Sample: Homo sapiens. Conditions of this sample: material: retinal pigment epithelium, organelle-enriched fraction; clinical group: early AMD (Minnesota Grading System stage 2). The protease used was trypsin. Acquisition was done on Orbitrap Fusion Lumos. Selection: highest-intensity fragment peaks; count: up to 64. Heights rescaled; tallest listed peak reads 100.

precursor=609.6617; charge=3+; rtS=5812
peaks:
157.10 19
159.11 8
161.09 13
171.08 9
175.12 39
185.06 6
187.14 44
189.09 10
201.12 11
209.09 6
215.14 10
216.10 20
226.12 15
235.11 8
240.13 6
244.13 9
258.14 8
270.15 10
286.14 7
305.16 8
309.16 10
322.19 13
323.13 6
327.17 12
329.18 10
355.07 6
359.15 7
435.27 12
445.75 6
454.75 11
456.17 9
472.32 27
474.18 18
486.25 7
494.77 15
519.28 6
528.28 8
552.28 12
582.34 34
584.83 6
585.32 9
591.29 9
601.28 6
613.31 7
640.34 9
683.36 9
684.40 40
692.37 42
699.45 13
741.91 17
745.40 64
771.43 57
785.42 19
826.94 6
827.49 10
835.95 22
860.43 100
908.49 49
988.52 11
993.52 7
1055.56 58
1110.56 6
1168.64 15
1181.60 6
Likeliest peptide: GVTSVSQIFHSPDLAIR - 99%
Modifications: none
Chemical formula: C81H131N23O25
Theoretical neutral mass: 1825.9686 Da
Bond coverage: 11 of 16
Source protein: Plasma protease C1 inhibitor (SERPING1, P05155)
Organism: Homo sapiens
Precursor neutral mass: 1825.963 Da
Identified fragments: y9 at 1055.56, y7 at 771.43, y8 at 908.49, y12^2+ at 692.37, y6 at 684.40, y1 at 175.12, y4 at 472.32, y15^2+ at 835.95, internal-SQ at 216.10, y14^2+ at 785.42, b2 at 157.10, y13^2+ at 741.91, y10 at 1168.64, internal-TS-28 at 161.09, b4-18 at 327.17, internal-VT at 201.12, y8^2+ at 454.75, internal-SQI at 329.18, internal-TS at 189.09, internal-TS-18 at 171.08, y11-17^2+ at 640.34, y12-18^2+ at 683.36, b3 at 258.14, y9^2+ at 528.28, y8-18^2+ at 445.75, y10^2+ at 584.83, b3-18 at 240.13, b16^2+ at 826.94, y9-18^2+ at 519.28